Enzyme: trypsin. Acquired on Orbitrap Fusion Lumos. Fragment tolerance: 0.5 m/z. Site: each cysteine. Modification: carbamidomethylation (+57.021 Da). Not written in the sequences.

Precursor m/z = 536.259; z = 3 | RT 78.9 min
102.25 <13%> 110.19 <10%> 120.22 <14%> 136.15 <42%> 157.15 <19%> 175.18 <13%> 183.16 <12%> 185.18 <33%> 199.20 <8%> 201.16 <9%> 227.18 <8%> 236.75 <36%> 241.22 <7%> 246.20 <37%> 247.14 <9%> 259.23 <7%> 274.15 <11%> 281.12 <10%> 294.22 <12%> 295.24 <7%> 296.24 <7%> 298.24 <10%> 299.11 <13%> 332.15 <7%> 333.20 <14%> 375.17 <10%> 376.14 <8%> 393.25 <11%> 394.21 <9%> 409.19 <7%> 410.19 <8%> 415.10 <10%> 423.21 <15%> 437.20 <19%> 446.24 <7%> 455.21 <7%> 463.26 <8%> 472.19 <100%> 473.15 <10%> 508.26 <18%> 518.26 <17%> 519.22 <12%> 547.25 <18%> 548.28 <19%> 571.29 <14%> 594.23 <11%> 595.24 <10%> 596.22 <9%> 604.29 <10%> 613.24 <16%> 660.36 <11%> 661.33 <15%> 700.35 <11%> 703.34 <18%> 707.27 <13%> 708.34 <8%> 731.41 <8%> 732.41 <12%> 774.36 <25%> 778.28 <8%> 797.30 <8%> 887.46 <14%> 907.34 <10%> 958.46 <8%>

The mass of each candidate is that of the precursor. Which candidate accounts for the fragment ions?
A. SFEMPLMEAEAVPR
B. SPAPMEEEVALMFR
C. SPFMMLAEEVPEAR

Answer: C
The matched b and y ions number 4 for A, 4 for B and 15 for C.

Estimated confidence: very strong
Ions assigned:
imm(F): 120.22
a2 or y1-H2O: 157.15
y1: 175.18
b2: 185.18
y4^2: 236.75
y2: 246.20
b3: 332.15
y3: 375.17
y7^2: 415.10
y4-NH3: 455.21
b4: 463.26
y4: 472.19
y4 isotope: 473.15
y5: 571.29
b5: 594.23
y6: 700.35
b6: 707.27
b7: 778.28
b8: 907.34